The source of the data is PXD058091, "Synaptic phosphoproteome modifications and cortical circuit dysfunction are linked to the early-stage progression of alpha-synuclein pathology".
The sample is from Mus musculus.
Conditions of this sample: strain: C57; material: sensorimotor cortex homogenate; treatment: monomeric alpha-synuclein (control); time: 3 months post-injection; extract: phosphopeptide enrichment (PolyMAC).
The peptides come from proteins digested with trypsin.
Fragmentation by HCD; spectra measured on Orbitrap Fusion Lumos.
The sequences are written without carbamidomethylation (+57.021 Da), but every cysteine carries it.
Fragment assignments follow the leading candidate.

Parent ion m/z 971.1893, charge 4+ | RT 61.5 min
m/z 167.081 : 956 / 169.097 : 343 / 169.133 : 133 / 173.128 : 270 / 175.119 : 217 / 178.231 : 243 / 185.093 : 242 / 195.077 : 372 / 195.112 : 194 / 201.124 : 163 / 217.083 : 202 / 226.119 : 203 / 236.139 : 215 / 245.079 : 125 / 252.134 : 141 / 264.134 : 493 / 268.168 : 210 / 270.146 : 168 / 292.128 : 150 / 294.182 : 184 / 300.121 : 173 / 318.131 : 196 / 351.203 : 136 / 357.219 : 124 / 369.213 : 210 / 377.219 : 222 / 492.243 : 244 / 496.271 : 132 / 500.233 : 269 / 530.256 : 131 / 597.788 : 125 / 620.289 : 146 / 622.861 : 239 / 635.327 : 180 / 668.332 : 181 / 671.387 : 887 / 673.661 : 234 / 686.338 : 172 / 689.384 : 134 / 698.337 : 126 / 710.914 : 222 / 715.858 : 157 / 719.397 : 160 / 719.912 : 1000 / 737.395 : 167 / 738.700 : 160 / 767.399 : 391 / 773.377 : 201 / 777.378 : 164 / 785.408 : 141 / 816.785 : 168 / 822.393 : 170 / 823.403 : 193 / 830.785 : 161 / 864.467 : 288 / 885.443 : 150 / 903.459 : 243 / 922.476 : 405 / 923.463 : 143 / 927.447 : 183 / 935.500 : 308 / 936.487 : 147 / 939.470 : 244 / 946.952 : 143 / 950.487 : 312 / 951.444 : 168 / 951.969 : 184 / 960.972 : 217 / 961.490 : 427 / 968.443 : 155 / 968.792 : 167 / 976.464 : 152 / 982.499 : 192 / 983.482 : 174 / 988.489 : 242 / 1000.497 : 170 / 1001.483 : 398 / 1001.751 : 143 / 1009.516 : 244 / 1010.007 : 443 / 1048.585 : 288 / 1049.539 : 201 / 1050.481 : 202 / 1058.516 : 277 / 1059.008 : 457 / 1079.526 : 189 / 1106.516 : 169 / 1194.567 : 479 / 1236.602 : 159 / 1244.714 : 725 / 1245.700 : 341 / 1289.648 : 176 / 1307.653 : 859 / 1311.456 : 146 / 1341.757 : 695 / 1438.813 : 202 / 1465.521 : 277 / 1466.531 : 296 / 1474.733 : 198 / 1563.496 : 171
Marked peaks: y11²⁺ = 622.861, y12²⁺ = 671.387, y13-H2O²⁺ = 710.914, y13²⁺ = 719.912, b8 = 823.403, y7 = 864.467, y8 = 935.500, y9 = 1048.585, y11 = 1244.714, y12 = 1341.757, y13 = 1438.813
Proposed peptide: LAPPVSEEEDEEEEEEEDDNEPPPVIAPRPEHTK (prob. 0.60) / something unlisted (prob. 0.40)